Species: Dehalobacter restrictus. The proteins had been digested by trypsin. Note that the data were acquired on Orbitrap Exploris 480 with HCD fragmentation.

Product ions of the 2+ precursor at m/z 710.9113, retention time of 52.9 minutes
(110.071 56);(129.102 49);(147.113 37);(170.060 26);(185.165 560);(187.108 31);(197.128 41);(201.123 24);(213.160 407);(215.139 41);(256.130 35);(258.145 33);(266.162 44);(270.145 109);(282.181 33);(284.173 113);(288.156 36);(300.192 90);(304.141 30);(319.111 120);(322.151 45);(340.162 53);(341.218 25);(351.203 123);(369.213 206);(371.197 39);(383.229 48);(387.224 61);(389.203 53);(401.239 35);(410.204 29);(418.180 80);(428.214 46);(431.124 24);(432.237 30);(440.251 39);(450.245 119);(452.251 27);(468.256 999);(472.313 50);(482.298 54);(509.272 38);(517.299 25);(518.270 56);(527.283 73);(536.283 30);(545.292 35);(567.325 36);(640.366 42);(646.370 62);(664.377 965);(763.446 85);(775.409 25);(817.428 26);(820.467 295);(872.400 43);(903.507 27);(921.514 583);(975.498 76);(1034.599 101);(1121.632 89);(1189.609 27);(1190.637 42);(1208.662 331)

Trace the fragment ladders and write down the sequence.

The precursor's neutral mass is 1419.808 Da, given m/z 710.9113 and charge 2+.

y ions: C-terminus first, starting mass water plus a proton (19.018):
y1 147.113: +128.095 = K
y2 284.173: +137.060 = H
y4 468.256: +184.083 = possibly P + S (order not shown)
y5 567.325: +99.069 = V
y6 664.377: +97.052 = P
y7 763.446: +99.069 = V
y8 820.467: +57.021 = G
y9 921.514: +101.047 = T
y10 1034.599: +113.085 = L/I
y11 1121.632: +87.033 = S
y12 1208.662: +87.030 = S
Between the last y ion and the whole peptide (MH+): 212.15 = possibly L/I + V (order not shown)

b ions read from the N-terminal end; the starting point is a proton (1.007):
b2 213.160: +212.153 = possibly L/I + V (order not shown)
b3 300.192: +87.032 = S
b4 387.224: +87.032 = S

Putting the steps together: [gap 212.153]SSLTGVPV[gap 184.083]HK. This is not a full sequence. Read L as L or I.

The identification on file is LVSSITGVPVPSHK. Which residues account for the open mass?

- LV: calculated 212.152, observed 212.153
- PS: calculated 184.085, observed 184.083
Total: 1419.809 Da calculated, 1419.808 Da from the precursor.

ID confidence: 99%
Explained peaks: 147.11 is y1+ | 284.17 is y2+ | 468.26 is y4+ | 567.33 is y5+ | 664.38 is y6+ | 763.45 is y7+ | 820.47 is y8+ | 921.51 is y9+ | 1034.60 is y10+ | 1121.63 is y11+ | 1208.66 is y12+ | 213.16 is b2+ | 300.19 is b3+ | 387.22 is b4+ | 129.10 is y1-H2O+ | 266.16 is y2-H2O+ | 450.25 is y4-H2O+ | 646.37 is y6-H2O+ | 903.51 is y9-H2O+ | 452.25 is y9-H2O++ | 282.18 is b3-H2O+ | 369.21 is b4-H2O+ | 482.30 is b5-H2O+ | 640.37 is b7-H2O+ | 185.17 is a2+ | 187.11 is internal VS | 197.13 is internal VP | 201.12 is internal SI | 215.14 is internal IT | 258.15 is internal TGV | 270.15 is internal SSI-H2O | 288.16 is internal SSI | 304.14 is internal PSH-H2O | 322.15 is internal PSH | 389.20 is internal SSIT | 518.27 is internal PVPSH | 110.07 is Imm-H